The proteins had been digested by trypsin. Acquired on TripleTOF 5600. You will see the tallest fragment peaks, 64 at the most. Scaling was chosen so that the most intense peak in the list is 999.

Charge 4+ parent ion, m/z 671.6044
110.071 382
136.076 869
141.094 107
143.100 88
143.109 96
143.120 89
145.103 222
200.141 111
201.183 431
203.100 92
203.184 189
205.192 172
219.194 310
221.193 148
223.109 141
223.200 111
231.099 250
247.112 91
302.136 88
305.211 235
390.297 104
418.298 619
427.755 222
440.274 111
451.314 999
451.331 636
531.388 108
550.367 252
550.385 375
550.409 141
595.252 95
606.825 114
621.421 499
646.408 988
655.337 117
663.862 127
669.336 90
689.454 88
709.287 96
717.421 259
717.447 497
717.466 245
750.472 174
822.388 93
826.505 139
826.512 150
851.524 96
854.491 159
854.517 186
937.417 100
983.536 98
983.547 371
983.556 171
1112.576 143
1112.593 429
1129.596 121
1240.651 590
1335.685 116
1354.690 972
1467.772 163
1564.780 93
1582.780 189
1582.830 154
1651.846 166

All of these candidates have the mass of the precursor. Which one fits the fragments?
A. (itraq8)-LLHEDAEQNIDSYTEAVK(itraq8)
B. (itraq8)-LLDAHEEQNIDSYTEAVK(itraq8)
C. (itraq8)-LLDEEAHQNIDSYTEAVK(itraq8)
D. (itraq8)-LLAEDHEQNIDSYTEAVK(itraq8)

B. b and y ions matched: 13 for A, 17 for B, 13 for C and 13 for D.

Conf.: secure
Labelled peaks: 451.314 y(1), 550.385 y(2), 621.421 y(3), 750.472 y(4), 851.524 y(5), 418.298 b(1), 531.388 b(2), 646.408 b(3), 717.447 b(4), 854.491 b(5), 427.755 b(5)++, 983.547 b(6), 1112.593 b(7), 1240.651 b(8), 1354.690 b(9), 1467.772 b(10), 1582.780 b(11), 669.336 b(9)-NH3++, 1564.780 b(11)-H2O, 1651.846 b(12)-H2O, 390.297 a(1), 689.454 a(4), 826.512 a(5), 231.099 int(TE), 302.136 int(TEA), 110.071 Imm-H, 136.076 Imm-Y, 305.211 tag ion